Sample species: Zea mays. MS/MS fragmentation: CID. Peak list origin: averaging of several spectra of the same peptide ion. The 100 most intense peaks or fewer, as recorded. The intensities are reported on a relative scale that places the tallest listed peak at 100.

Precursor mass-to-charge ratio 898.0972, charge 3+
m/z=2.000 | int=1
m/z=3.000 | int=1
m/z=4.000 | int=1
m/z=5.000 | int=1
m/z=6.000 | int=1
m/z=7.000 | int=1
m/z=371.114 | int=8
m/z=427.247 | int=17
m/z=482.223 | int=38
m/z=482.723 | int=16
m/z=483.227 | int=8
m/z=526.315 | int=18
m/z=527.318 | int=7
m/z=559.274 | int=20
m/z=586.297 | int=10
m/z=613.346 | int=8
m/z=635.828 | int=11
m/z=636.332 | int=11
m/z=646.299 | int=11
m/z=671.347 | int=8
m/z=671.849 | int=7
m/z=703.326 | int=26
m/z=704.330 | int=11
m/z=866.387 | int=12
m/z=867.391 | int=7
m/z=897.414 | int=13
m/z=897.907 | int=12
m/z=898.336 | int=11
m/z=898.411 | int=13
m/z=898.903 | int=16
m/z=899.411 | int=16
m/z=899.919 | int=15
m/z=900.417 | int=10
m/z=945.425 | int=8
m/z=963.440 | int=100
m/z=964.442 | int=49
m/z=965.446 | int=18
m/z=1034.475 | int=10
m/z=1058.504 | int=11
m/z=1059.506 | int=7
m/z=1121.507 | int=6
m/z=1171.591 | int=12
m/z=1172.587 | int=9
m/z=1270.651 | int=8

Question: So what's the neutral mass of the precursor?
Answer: With 1.00728 as the proton mass, (m/z − 1.00728) × 3 = 2691.270 Da.

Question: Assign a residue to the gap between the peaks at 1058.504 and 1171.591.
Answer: The distance between the peaks is 113.087, which fits the residue mass of leucine or isoleucine (L/I), 113.084.

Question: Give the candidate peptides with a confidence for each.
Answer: VVEVVSGDC(cam)IIVADDSAPYGSPSAER
Posterior probability: 0.99

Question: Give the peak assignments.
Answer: 427.247 = b4; 482.223 = y9 2+; 482.723 = y9 2+ iso1; 483.227 = y9 2+ iso2; 526.315 = b5; 527.318 = b5 iso1; 559.274 = y5; 613.346 = b6; 646.299 = y6; 703.326 = y7; 704.330 = y7 iso1; 866.387 = y8; 867.391 = y8 iso1; 945.425 = b9; 963.440 = y9; 964.442 = y9 iso1; 965.446 = y9 iso2; 1034.475 = y10; 1058.504 = b10; 1059.506 = b10 iso1; 1121.507 = y11; 1171.591 = b11; 1172.587 = b11 iso1; 1270.651 = b12

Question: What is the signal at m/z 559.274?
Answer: The peak at m/z 559.274 is y5: the last 5 residues (PSAER), charge 1+.

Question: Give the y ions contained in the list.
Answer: y5, y6, y7, y8, y9, y10 and y11.

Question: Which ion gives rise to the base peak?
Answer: Peak m/z 963.440 -> y9: the last 9 residues (PYGSPSAER), charge 1+.